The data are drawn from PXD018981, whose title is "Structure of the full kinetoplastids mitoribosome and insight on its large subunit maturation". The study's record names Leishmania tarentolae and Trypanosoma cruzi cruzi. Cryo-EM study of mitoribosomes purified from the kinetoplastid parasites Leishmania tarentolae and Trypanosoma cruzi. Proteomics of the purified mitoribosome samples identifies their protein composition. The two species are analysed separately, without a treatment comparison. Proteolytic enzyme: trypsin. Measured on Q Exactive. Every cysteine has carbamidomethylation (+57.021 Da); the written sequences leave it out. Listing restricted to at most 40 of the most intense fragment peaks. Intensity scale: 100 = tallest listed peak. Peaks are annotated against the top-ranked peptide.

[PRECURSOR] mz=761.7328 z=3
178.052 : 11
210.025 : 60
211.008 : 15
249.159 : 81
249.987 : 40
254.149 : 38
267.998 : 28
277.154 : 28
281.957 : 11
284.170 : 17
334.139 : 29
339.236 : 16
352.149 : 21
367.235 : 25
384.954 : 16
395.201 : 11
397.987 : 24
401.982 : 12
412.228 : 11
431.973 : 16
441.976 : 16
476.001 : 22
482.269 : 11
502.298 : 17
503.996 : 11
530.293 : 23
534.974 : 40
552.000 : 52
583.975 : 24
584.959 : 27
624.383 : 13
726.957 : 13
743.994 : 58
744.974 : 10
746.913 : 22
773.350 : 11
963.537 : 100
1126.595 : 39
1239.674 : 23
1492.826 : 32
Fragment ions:
| m/z | ion |
|---|---|
| 284.170 | y2 +HK |
| 412.228 | y3 +Q |
| 624.383 | y5 +LV |
| 963.537 | y8 +PNQ |
| 482.269 | y8++ |
| 1126.595 | y9 +Y |
| 1239.674 | y10 +L |
| 1492.826 | y13 +PGV |
| 746.913 | y13++ |
| 277.154 | b2 +LY |
| 395.201 | y3-NH3 |
| 773.350 | b6-H2O |
| 249.159 | a2 |
| 254.149 | internal PGV |
| 334.139 | internal YTS-H2O |
| 352.149 | internal YTS |
| 367.235 | internal PGVL |
| 530.293 | internal PGVLY |
ID: LYTSYYPGVLYPNQLVQHK
Certainty: 0.90
Molecular formula: C109H159N25O29
Calculated mass: 2282.1736 Da
Precursor error: +1.3 ppm
Bonds covered: 8 of 18
Residues whose order the peaks leave open: L1-Y2, T3-Y6, P7-V9, P12-Q14, L15-V16, H18-K19